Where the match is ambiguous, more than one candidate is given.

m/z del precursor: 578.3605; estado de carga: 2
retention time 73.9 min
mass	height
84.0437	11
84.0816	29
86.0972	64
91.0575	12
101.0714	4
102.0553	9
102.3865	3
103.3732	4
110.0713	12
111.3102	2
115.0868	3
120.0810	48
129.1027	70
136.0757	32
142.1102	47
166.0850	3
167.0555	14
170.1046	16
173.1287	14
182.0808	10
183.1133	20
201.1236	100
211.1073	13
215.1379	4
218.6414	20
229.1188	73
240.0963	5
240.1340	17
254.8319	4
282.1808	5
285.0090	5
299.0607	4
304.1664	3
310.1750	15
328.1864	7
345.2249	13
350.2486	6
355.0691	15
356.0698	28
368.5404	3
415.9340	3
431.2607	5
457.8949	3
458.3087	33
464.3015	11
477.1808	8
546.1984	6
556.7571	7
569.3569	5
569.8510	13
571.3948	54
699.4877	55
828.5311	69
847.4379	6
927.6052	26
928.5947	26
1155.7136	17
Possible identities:
* EVVEKLIRGL	99%
Matched intensity: 56%
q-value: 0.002
From protein: Unconventional myosin-X (MYO10, Q9HD67)
Protein's organism: Homo sapiens
Order taken from the database: E1-V2, R8-L10
Peak labels: E-H2O immonium = 84.0437, K-NH3 immonium = 84.0816, L/I immonium = 86.0972, a(1) = 102.0553, a(2) = 201.1236, b(2)-H2O = 211.1073, b(2) = 229.1188, b(3)-H2O = 310.1750, b(3) = 328.1864, y(3) = 345.2249, y(6)^2 = 350.2486, y(4) = 458.3087, y(8)^2 = 464.3015, parent-H2O^2 = 569.3569, parent-NH3^2 = 569.8510, y(5) = 571.3948, y(6) = 699.4877, y(7) = 828.5311, y(8) = 927.6052, parent = 1155.7136

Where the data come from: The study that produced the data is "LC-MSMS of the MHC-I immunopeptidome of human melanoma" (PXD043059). The sample was taken from Homo sapiens. Sample details: extract: MHC class I immunoprecipitated peptides. Enzyme: none (no digestion step). Instrument of acquisition: orbitrap.